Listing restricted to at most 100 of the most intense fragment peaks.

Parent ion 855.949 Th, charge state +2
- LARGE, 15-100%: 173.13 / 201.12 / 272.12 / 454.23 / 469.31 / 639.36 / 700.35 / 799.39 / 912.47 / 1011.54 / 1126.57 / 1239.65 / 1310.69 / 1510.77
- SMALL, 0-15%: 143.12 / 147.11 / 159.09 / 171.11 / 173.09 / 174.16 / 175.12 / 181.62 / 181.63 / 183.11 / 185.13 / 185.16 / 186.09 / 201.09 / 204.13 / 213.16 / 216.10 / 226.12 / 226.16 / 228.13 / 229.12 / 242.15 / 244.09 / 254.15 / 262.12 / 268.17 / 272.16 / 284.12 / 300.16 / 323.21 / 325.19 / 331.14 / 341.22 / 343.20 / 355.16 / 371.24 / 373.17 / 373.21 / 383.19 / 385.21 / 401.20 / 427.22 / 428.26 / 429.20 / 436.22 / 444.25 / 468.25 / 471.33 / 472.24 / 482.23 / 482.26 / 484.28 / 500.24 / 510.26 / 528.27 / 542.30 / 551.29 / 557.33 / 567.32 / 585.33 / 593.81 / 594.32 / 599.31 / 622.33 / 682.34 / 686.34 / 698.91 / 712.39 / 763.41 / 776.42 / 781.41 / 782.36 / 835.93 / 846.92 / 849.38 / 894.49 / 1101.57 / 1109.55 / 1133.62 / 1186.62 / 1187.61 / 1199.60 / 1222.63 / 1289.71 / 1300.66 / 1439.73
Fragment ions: 175.12 = y1 +R, 371.24 = y3 +PV, 428.26 = y4 +G, 542.30 = y5 +N, 639.36 = y6 +P, 799.39 = y7 +C(cam), 912.47 = y8 +L, 1011.54 = y9 +V, 1126.57 = y10 +D, 1239.65 = y11 +L, 1310.69 = y12 +A, 1439.73 = y13 +E, 1510.77 = y14 +A, 201.12 = b2 +TV, 272.16 = b3 +A, 401.20 = b4 +E, 472.24 = b5 +A, 585.33 = b6 +L, 700.35 = b7 +D, 622.33 = y6-NH3, 782.36 = y7-NH3, 1109.55 = y10-NH3, 1222.63 = y11-NH3, 183.11 = b2-H2O, 254.15 = b3-H2O, 383.19 = b4-H2O, 454.23 = b5-H2O, 567.32 = b6-H2O, 682.34 = b7-H2O, 781.41 = b8-H2O, 894.49 = b9-H2O, 173.13 = a2, 373.21 = a4, 444.25 = a5, 557.33 = a6, 143.12 = int(VA-CO), 171.11 = int(VA), 173.09 = int(AE-CO), 185.13 = int(AL), 185.16 = int(VL-CO), 201.09 = int(AE), 213.16 = int(VL), 229.12 = int(LD), 272.12 = int(AEA), 300.16 = int(VAE), 385.21 = int(AEAL), 429.20 = int(EALD)
Best match: TVAEALDVLC(cam)PNGPVR
Assignment confidence: 99%
Mods: carbamidomethylation on C10; Calculated mass: 1709.8771 Da; Explained intensity: 80%; Bonds covered: 13 of 15; Stretches of unproven order: T1-V2, P14-V15

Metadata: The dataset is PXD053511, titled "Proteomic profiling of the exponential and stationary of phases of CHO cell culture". The sample was taken from Cricetulus griseus. The sample: strain: CHO-K1GS (non-antibody producing); material: cell pellet; medium: CD FortiCHO with 4 mM L-glutamine; treatment: cycloheximide before harvest; dose: 100 µg/ml for 5 min; time: 96 h (exponential phase). The protease used was trypsin. Fragmentation was carried out by HCD, with Orbitrap Eclipse as the instrument.